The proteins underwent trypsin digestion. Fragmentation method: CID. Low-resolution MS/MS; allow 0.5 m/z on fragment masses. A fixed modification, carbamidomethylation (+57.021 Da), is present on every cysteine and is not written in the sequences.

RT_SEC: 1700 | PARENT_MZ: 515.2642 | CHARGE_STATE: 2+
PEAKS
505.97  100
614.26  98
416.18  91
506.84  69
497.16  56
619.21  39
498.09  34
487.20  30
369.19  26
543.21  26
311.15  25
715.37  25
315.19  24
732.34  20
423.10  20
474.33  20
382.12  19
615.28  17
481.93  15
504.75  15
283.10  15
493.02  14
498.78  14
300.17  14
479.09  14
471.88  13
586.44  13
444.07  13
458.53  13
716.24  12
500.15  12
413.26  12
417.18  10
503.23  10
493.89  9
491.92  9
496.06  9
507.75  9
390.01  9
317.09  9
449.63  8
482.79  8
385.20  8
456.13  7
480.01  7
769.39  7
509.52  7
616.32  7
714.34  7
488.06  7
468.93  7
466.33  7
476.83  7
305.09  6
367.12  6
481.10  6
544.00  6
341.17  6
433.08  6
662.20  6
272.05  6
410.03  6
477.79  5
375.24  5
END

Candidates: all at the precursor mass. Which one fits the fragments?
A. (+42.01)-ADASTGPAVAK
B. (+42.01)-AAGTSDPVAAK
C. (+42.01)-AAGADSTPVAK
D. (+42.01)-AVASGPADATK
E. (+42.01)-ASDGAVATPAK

(+42.01)-ASDGAVATPAK, candidate E. Compare the matched b and y ions: 5 for A, 2 for B, 4 for C, 1 for D and 10 for E.

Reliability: 98%
Peaks accounted for: 505.97 is precursor-H2O++ | 614.26 is b7+ | 416.18 is y4+ | 487.20 is y5+ | 543.21 is b6+ | 715.37 is b8+ | 315.19 is y3+ | 615.28 is b7+ isotope | 586.44 is y6+ | 444.07 is b5+ | 716.24 is b8+ isotope | 417.18 is y4+ isotope | 714.34 is y8+ | 488.06 is y5+ isotope